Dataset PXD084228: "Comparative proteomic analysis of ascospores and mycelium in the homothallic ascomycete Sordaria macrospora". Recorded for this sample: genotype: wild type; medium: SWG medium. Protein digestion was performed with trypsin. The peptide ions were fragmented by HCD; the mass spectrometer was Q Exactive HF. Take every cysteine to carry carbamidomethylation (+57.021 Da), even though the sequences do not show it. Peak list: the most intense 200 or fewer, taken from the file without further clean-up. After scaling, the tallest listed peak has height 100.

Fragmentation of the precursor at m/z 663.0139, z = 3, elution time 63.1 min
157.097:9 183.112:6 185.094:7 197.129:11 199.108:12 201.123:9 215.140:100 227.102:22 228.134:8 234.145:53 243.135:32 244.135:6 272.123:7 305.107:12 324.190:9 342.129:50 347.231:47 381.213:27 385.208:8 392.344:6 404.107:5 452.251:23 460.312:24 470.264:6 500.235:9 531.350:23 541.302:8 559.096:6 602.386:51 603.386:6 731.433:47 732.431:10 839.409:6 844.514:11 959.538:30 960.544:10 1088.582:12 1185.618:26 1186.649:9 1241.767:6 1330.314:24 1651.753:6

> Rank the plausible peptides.
EIVGAASSSPEDLEAAILSK, probability 0.99

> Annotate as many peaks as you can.
234.15 (y2) | 347.23 (y3) | 460.31 (y4) | 531.35 (y5) | 602.39 (y6) | 731.43 (y7) | 844.51 (y8) | 959.54 (y9) | 1088.58 (y10) | 1185.62 (y11) | 243.14 (b2) | 470.26 (b5) | 541.30 (b6) | 324.19 (b3-H2O) | 381.21 (b4-H2O) | 452.25 (b5-H2O) | 215.14 (a2) | 157.10 (int. VG) | 183.11 (int. LS-H2O) | 185.09 (int. SP) | 199.11 (int. PE-CO) | 201.12 (int. LS) | 227.10 (int. PE) | 228.13 (int. VGA) | 272.12 (int. SSP) | 342.13 (int. PED) | 385.21 (int. LEAA) | 603.39 (y6 M+1) | 732.43 (y7 M+1) | 960.54 (y9 M+1)

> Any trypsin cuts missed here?
No, none.